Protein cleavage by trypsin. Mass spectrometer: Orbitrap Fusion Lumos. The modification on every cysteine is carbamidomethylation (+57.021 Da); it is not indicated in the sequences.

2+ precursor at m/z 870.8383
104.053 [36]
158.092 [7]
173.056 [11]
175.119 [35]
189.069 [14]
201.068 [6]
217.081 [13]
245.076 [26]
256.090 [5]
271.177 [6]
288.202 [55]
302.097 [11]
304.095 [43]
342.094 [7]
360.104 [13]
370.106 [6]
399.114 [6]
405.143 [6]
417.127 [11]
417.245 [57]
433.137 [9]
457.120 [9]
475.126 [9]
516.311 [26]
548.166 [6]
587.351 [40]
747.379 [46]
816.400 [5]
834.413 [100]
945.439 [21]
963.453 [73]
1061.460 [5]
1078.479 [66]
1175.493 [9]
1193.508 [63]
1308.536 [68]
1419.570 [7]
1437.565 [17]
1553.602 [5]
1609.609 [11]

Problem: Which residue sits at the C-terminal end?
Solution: Arginine (R).

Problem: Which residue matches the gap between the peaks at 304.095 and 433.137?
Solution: Between the peaks lies a gap of 129.042, matching glutamate (E), for which the residue mass is 129.043.

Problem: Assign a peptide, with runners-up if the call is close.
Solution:
* MGDEDDDESCAVELR (confidence 99%)

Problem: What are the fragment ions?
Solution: 104.053 [immonium M], 158.092 [y(1)-NH3], 173.056 [internal-GD], 175.119 [y(1)], 189.069 [b(2)], 217.081 [internal-ES], 245.076 [internal-DE], 271.177 [y(2)-NH3], 288.202 [y(2)], 302.097 [internal-GDE], 304.095 [b(3)], 342.094 [internal-DED-H2O], 360.104 [internal-DED], 405.143 [a(4)], 417.127 [internal-GDED], 417.245 [y(3)], 433.137 [b(4)], 475.126 [internal-DEDD], 516.311 [y(4)], 548.166 [b(5)], 587.351 [y(5)], 747.379 [y(6)], 816.400 [y(7)-H2O], 834.413 [y(7)], 945.439 [y(8)-H2O], 963.453 [y(8)], 1061.460 [y(9)-NH3], 1078.479 [y(9)], 1175.493 [y(10)-H2O], 1193.508 [y(10)], 1308.536 [y(11)], 1419.570 [y(12)-H2O], 1437.565 [y(12)], 1609.609 [y(14)]

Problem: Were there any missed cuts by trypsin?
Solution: Missed cleavages: none.